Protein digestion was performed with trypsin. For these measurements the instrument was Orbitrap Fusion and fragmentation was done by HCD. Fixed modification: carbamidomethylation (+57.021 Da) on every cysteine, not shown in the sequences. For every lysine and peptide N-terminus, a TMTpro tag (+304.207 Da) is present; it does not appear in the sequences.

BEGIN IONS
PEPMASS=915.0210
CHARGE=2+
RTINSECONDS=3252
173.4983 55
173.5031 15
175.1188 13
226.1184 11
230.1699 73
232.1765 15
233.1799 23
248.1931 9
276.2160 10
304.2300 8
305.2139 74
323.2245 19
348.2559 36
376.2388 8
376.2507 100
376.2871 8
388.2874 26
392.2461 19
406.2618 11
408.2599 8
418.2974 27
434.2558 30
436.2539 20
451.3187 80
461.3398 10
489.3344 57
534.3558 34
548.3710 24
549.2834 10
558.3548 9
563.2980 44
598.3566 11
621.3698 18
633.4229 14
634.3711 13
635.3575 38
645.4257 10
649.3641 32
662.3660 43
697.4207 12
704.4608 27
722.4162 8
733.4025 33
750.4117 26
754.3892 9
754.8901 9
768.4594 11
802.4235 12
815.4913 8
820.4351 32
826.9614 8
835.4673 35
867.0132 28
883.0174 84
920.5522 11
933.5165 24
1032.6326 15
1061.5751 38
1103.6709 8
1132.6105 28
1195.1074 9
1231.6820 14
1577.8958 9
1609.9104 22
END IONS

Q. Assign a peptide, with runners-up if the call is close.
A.
  EEVASLQAVM(ox)K | 0.99

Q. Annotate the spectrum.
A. 305.2139 = cleaved tag, 406.2618 = a1+, 434.2558 = b1+, 451.3187 = y1+, 534.3558 = y2-CH4SO+, 563.2980 = b2+, 598.3566 = y2+, 633.4229 = y3-CH4SO+, 634.3711 = a3+, 662.3660 = b3+, 697.4207 = y3+, 704.4608 = y4-CH4SO+, 733.4025 = b4+, 768.4594 = y4+, 802.4235 = b5-H2O+, 820.4351 = b5+, 883.0174 = parent-CH4SO++, 933.5165 = b6+, 1032.6326 = y7-CH4SO+, 1061.5751 = b7+, 1103.6709 = y8-CH4SO+, 1132.6105 = b8+, 1231.6820 = b9+

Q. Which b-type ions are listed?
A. b1, b2, b3, b4, b5, b6, b7, b8 and b9.

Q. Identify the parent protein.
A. Rab GTPase-binding effector protein 1 (Rabep1, O35550), residues 112 to 122.

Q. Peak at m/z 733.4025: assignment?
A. m/z 733.4025 is b4+: the first 4 residues (EEVA), charge 1+.